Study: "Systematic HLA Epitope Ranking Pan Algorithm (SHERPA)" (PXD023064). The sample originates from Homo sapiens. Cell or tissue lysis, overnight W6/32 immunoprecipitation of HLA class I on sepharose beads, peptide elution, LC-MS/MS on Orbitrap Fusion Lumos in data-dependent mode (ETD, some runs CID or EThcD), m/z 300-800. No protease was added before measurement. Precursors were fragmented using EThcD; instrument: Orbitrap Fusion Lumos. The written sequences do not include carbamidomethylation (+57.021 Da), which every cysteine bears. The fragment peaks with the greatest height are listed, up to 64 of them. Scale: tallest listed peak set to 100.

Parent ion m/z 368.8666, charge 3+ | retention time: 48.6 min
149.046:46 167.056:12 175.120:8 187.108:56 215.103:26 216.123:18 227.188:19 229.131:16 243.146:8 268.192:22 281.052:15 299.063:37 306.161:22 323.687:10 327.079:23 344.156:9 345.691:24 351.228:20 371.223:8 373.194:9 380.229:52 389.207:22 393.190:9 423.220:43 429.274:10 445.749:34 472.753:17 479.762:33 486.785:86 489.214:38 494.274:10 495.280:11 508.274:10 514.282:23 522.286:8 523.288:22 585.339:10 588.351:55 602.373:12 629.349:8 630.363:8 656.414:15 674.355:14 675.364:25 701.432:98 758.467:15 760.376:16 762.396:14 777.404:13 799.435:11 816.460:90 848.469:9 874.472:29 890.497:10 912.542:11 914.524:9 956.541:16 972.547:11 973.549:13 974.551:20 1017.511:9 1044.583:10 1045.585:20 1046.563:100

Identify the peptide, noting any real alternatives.
DVISRIDRM (prob. 99%)

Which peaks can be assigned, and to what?
306.16 = y(2) +RM; 345.69 = y(5)++ +RID; 777.40 = y(6) +S; 389.21 = y(6)++; 890.50 = y(7) +I; 445.75 = y(7)++; 495.28 = y(8)++ +V; 674.36 = z(5); 874.47 = z(7) +IS; 973.55 = z(8) +V; 215.10 = b(2) +DV; 799.44 = b(7); 588.35 = c(5); 701.43 = c(6) +I; 816.46 = c(7) +D; 486.79 = c(8)++ +R; 760.38 = y(6)-NH3; 675.36 = z(5)+H; 762.40 = z(6)+H; 974.55 = z(8)+H; 187.11 = a(2)

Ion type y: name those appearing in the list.
y2, y5, y6, y7 and y8.

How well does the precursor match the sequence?
The expected m/z is 368.8659, making the error +2.0 ppm.

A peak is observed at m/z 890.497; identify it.
The peak at m/z 890.497 is y(7): the last 7 residues (ISRIDRM), charge 1+.